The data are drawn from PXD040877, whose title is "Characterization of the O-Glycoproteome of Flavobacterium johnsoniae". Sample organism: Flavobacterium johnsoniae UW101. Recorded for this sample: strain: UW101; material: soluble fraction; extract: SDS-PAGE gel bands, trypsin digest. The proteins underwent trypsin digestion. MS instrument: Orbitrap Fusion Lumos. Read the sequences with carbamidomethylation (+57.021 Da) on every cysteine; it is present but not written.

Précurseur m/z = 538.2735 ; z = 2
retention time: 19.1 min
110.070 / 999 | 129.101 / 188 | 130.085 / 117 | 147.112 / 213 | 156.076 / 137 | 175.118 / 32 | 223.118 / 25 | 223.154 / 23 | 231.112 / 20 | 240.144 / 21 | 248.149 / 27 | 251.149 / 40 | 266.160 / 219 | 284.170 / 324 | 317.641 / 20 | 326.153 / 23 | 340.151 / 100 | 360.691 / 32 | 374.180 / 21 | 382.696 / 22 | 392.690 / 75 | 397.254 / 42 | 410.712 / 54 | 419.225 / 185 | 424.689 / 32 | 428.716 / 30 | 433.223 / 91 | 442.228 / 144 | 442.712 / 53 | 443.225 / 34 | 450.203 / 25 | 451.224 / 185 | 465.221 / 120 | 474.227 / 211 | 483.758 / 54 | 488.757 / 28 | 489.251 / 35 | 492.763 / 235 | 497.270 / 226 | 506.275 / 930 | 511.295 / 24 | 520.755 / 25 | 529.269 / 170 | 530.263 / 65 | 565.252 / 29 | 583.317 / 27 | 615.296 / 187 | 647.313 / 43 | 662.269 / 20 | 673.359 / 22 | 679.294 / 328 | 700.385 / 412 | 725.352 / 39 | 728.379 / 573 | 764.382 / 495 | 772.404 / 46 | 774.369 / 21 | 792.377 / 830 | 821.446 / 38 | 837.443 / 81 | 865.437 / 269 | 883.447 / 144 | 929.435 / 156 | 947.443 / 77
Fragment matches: y(1) +K (147.112), y(2) +H (284.170), y(3) +L (397.254), y(4) +N (511.295), y(6) +NF (772.404), b(4) (565.252), b(5) +N (679.294), b(5) 2+ (340.151), b(6) +L (792.377), b(7) +H (929.435), b(7) 2+ (465.221), y(1)-H2O (129.101), y(1)-NH3 (130.085), y(2)-H2O (266.160), b(2)-CH4SO (240.144), b(5)-CH4SO (615.296), b(5)-NH3 (662.269), b(6)-CH4SO (728.379), b(6)-H2O (774.369), b(7)-CH4SO (865.437), a(6) (764.382), p-CH4SO 2+ (506.275), p-H2O 2+ (529.269), imm H (110.070)
Shortlist:
#1 M(+15.99)RNFNLHK (prob. 99%)
PTMs: oxidation on M1 | Formula: C46H74N16O12S | Calculated monoisotopic mass: 1074.5393 Da | Precursor mass error: -6.4 ppm | Intensity explained: 67% | Protein match: Antitoxin SocA-like Panacea domain-containing protein (Fjoh_3615, A5FDU0) | Taxon: Flavobacterium johnsoniae | Order not shown by the fragments: M1-R2, N3-F4